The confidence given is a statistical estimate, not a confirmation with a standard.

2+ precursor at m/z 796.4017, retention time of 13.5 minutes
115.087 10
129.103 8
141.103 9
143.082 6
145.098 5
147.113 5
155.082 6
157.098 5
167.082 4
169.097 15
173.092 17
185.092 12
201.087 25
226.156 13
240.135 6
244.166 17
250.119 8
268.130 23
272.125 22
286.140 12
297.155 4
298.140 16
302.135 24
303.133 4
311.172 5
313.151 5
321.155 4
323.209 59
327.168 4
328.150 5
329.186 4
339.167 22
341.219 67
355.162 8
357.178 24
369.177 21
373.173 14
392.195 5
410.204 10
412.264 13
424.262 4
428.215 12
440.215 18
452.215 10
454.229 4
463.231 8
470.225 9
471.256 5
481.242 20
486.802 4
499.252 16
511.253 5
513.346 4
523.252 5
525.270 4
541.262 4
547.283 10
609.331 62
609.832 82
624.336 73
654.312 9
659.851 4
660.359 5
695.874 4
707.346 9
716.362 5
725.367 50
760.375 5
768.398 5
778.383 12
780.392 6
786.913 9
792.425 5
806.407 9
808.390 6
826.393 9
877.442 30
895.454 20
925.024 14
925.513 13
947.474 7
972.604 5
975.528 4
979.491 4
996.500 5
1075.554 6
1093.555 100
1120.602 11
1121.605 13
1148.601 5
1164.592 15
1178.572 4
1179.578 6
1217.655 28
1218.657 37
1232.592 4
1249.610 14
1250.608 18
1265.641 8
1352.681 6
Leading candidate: AAPSTAPAEATPPKPGE (prob. 99%)
Modifications: none
Elemental formula: C69H110N18O25
Calculated mass: 1590.7890 Da
Observed mass: 1590.789 Da
Residues whose order the peaks leave open: E9-T11, P12-K14, P15-E17
Ions assigned: a(2) 115.087; b(2) 143.082; b(3) 240.135; int PST-H2O 268.130; int AEA 272.125; int PST 286.140; int PAE 298.140; y(3) 302.135; int PPK 323.209; b(4) 327.168; int APST 357.178; int APAE 369.177; int AEAT 373.173; b(5)-H2O 410.204; b(5) 428.215; y(9)-H2O²⁺ 454.229; y(9)²⁺ 463.231; int PAEAT 470.225; a(6) 471.256; b(6)-H2O 481.242; b(6) 499.252; int PSTAPA 525.270; y(11)²⁺ 547.283; y(6) 624.336; y(15)-H2O²⁺ 716.362; y(15)²⁺ 725.367; y(10) 996.500; y(11)-H2O 1075.554; y(11) 1093.555; y(12) 1164.592; y(13) 1265.641; y(14) 1352.681

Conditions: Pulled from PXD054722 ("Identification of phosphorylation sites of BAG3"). The analysed material came from Homo sapiens. Sample conditions: strain: HEK293; material: cells; genotype: BAG3-FLAG + CaMKIIβ(D-S)-Myc overexpression; extract: anti-FLAG immunoprecipitate, BAG3 gel band, trypsin digest. Enzyme used for proteolysis: trypsin. Precursors were fragmented using HCD; instrument: Q Exactive.